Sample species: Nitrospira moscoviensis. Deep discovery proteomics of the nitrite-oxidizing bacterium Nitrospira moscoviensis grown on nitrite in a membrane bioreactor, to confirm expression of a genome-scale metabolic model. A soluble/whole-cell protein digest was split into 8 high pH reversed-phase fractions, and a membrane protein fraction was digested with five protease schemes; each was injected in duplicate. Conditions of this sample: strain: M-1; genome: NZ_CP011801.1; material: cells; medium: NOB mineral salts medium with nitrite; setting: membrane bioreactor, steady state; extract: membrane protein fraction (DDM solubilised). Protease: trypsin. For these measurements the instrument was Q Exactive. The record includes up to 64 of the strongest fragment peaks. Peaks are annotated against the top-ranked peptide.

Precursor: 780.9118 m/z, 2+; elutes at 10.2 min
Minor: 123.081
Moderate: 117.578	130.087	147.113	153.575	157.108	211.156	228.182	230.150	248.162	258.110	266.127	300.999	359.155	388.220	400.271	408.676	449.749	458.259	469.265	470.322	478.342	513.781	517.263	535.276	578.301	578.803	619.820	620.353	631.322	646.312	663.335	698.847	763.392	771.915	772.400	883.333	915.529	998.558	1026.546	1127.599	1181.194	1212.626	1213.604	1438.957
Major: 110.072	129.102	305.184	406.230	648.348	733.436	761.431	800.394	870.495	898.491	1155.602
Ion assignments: imm. H at 110.07; y1-H2O at 129.10; y1-NH3 at 130.09; y1 at 147.11; a2 at 228.18; y2-H2O at 230.15; y2 at 248.16; QE internal at 258.11; HQ internal at 266.13; y3 at 305.18; QET internal at 359.16; y4-H2O at 388.22; y4 at 406.23; b8(2+) at 449.75; b9(2+) at 513.78; y5-H2O at 517.26; y5 at 535.28; b10(2+) at 578.30; b10(2+)+i at 578.80; b11-H2O(2+) at 619.82; a6 at 620.35; b6-NH3 at 631.32; y6-NH3 at 646.31; b6 at 648.35; y6 at 663.34; b13-H2O(2+) at 698.85; a7 at 733.44; b7 at 761.43; precursor-H2O(2+) at 771.92; precursor-NH3(2+) at 772.40; y7 at 800.39; a8 at 870.50; b8 at 898.49; a9 at 998.56; b9 at 1026.55; a10 at 1127.60; b10 at 1155.60
ID: RVTAGYLHQETGTK - 0.99
Modifications: none | Elemental formula: C67H109N21O22 | Error: +2.2 ppm | Intensity explained: 84% | Bonds covered: 8 of 13 | Organism: Nitrospira moscoviensis | Order not shown by the fragments: R1-Y6